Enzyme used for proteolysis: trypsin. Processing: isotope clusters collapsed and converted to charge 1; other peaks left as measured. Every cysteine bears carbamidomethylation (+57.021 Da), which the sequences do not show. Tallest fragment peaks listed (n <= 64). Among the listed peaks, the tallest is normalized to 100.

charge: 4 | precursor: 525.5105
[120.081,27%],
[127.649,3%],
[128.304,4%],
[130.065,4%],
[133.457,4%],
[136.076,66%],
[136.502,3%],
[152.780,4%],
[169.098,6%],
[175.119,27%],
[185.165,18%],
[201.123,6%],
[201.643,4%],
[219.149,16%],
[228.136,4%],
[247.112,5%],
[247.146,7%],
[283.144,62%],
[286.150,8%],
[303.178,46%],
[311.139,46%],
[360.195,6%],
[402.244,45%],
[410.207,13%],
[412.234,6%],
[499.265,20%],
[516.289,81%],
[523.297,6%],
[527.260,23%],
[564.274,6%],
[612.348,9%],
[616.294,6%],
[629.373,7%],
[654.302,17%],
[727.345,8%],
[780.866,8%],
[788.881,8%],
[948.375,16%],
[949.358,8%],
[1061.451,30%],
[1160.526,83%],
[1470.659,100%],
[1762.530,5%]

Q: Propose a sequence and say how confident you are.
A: YFVINNHHGWSDLNVQR
Assignment confidence: high, 99%

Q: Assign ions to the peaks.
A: imm. F at 120.081, imm. Y at 136.076, y1 at 175.119, internal FV-CO at 219.149, internal IN at 228.136, internal FV at 247.146, a2 at 283.144, y2-NH3 at 286.150, y2 at 303.178, b2 at 311.139, y3 at 402.244, b3 at 410.207, y4-NH3 at 499.265, y4 at 516.289, b4 at 523.297, y5-NH3 at 612.348, y5 at 629.373, y13++ at 788.881, b12 at 1470.659

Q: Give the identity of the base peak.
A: The m/z 1470.659 peak is b12, meaning the first 12 residues (YFVINNHHGWSD), charge 1+.

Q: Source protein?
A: Protein farnesyltransferase/geranylgeranyltransferase type-1 subunit alpha (LOC113498340, A0A7E5W1G5, Trichoplusia ni), residues 189 to 205.

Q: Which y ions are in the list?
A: y1, y2, y3, y4, y5 and y13.

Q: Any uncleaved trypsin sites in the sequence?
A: No, none.